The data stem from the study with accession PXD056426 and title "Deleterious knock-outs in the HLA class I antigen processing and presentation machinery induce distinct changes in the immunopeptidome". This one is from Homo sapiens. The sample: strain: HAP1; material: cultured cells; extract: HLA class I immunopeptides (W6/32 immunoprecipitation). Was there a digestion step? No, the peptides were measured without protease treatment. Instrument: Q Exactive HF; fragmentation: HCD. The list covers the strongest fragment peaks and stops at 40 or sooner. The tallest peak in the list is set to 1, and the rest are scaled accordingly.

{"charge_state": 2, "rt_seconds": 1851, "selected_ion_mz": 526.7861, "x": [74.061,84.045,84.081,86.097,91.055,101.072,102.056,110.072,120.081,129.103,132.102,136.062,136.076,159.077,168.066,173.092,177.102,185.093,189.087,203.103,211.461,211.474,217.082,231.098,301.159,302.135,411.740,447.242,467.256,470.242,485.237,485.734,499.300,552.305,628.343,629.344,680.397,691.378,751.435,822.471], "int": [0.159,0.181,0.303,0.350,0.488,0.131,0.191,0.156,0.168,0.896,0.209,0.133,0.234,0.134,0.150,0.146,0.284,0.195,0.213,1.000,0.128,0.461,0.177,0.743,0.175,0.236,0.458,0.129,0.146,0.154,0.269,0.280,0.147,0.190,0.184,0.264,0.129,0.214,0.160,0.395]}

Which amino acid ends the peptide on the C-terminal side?
L/I, that is, leucine or isoleucine.

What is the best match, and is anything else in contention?
TEAAKKEYL [very strong, 99%]

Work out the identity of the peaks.
132.102 y(1)
552.305 y(4)
680.397 y(5)
751.435 y(6)
822.471 y(7)
411.740 y(7)++
231.098 b(2)
302.135 b(3)
467.256 y(8)-H2O++
74.061 a(1)
203.103 a(2)
84.045 imm(E-H2O)
84.081 imm(K-NH3)
86.097 imm(L/I)
102.056 imm(E)
136.076 imm(Y)

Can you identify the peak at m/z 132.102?
m/z 132.102 = y(1); the last residue (L), charge 1+.

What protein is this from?
Thymocyte selection-associated high mobility group box protein TOX (TOX, O94900), residues 314 to 322; the same sequence is also encoded elsewhere (other genes: 2).

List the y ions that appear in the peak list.
y1, y4, y5, y6 and y7.